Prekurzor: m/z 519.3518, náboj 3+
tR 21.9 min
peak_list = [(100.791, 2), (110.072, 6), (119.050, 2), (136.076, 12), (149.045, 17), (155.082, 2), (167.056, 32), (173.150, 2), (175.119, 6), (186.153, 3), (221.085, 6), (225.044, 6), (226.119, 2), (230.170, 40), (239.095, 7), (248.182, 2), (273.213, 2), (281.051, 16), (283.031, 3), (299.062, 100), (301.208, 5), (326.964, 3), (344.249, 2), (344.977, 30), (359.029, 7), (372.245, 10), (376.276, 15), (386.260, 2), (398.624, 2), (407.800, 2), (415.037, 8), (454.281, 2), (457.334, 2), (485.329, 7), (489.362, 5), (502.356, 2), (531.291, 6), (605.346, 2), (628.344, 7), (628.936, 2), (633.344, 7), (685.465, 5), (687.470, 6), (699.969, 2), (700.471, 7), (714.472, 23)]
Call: [TMT6plex]-AALK[TMT6plex]PQIK[TMT6plex]
Chance of being right: 99%
Modifications: a TMT 6/10/11-plex tag on the N-terminus, a TMT 6/10/11-plex tag on K4 and a TMT 6/10/11-plex tag on K8; Theoretical neutral mass: 1555.0430 Da; Precursor error: -6.0 ppm; Bonds covered: 6 of 7; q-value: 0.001; Protein match: ATP synthase F1 subunit epsilon (atp5f1e, F8W3H2); Protein positions: 25-32; Taxon: Danio rerio; Observed mass: 1555.034 Da; Order not shown by the fragments: P5-Q6
Peak labels: [(230.17, "whole tag"), (273.21, "a1"), (301.21, "b1"), (344.25, "a2"), (372.25, "b2"), (376.28, "y1"), (457.33, "a3"), (485.33, "b3"), (489.36, "y2"), (714.47, "y4")]

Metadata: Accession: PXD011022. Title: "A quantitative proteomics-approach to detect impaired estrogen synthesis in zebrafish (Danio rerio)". The sample comes from Danio rerio. Peptides were generated by digestion with trypsin. Spectra were acquired on Q Exactive.